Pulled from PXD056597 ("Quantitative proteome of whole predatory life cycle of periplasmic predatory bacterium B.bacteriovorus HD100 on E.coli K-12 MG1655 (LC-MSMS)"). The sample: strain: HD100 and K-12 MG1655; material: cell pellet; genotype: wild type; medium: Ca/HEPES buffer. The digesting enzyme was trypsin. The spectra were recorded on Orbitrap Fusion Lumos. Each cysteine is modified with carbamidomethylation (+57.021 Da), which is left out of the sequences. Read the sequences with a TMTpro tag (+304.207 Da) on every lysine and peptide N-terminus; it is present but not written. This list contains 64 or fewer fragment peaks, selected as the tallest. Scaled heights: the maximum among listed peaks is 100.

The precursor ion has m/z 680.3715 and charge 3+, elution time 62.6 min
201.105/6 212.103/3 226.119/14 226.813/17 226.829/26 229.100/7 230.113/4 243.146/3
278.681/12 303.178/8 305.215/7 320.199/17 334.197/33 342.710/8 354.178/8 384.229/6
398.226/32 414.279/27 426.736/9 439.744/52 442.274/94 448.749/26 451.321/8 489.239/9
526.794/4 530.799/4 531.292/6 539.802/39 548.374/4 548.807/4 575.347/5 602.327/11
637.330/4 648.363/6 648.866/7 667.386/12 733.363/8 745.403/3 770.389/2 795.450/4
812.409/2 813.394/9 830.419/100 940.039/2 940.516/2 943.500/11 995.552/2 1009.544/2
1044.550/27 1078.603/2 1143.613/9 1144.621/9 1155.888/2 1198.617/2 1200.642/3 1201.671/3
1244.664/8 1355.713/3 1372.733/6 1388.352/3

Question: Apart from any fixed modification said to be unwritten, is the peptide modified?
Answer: No, none.

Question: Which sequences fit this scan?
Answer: HPQQTVTIPMIGEGAR 0.99

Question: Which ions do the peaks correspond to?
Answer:
830.419 → y8
442.274 → b1
439.744 → b5-H2O²⁺
539.802 → b7-H2O²⁺
334.197 → b3²⁺
398.226 → b4²⁺
414.279 → a1
1044.550 → y10
448.749 → b5²⁺
226.119 → internal PQ
667.386 → b3
943.500 → y9
602.327 → y6
1144.621 → y11 iso1
1143.613 → y11
813.394 → y8-NH3
489.239 → y5
733.363 → y7
1244.664 → y12
354.178 → internal PQQ
303.178 → y3
229.100 → internal PM
305.215 → tag ion
201.105 → internal PM-CO
1372.733 → y13
795.450 → b4
548.807 → b7²⁺
230.113 → internal QT
1355.713 → y13-NH3
212.103 → internal QT-H2O
812.409 → y8-H2O
1078.603 → b7-H2O
995.552 → b6

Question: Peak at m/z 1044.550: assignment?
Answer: You are looking at y10 at m/z 1044.550, which corresponds to the last 10 residues (TIPMIGEGAR), charge 1+.

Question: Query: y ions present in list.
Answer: y3, y5, y6, y7, y8, y9, y10, y11, y12 and y13.

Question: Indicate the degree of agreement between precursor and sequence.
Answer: The calculated value is m/z 680.3724, and the resulting error is -1.4 ppm.

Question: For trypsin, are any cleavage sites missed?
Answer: Count: 0.